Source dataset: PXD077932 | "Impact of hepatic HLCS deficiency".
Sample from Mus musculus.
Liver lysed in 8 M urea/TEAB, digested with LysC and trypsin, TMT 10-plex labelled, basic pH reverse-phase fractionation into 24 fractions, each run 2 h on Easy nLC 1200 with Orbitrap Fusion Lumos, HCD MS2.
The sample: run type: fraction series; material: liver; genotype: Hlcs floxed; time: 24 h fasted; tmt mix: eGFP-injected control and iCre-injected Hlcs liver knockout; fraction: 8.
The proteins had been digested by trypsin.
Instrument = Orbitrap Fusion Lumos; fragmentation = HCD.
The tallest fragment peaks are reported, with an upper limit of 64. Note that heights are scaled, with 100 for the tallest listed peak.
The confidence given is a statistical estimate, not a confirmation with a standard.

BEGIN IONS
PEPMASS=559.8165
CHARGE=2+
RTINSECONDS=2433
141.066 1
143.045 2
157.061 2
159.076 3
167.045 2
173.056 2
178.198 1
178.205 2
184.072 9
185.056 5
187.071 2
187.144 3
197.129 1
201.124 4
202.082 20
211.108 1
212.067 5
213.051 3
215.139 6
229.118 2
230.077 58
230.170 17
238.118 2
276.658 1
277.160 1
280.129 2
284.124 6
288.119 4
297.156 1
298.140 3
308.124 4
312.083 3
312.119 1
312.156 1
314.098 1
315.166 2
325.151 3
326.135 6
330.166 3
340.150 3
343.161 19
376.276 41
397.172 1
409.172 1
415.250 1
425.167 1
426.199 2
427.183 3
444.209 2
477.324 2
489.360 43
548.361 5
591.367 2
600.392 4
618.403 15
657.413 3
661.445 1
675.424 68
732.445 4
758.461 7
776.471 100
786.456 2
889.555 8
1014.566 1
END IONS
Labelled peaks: 376.276 y1, 489.360 y2, 618.403 y3, 675.424 y4, 776.471 y5, 889.555 y6, 230.077 b2, 343.161 b3, 444.209 b4, 600.392 y3-H2O, 657.413 y4-H2O, 758.461 y5-H2O, 212.067 b2-H2O, 213.051 b2-NH3, 325.151 b3-H2O, 326.135 b3-NH3, 426.199 b4-H2O, 427.183 b4-NH3, 202.082 a2, 315.166 a3, 141.066 internal-TG-H2O, 159.076 internal-TG, 187.071 internal-GE, 187.144 internal-IT-CO, 197.129 internal-IT-H2O, 201.124 internal-DI-CO, 215.139 internal-IT, 229.118 internal-DI, 288.119 internal-TGE, 312.156 internal-DIT-H2O, 330.166 internal-DIT, 230.170 intact tag
Peptide matches: {"NDITGELK[TMT6plex]": "confident"}
Theoretical neutral mass: 1117.6182 Da | Precursor mass error: +0.2 ppm | Share of listed intensity explained: 86% | Bond coverage: 6 of 7 | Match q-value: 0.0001 | From protein: NAD(P)H dehydrogenase [quinone] 1 (Nqo1, Q64669) | Location: 54-61 | Species: Mus musculus | Precursor neutral mass: 1117.618 Da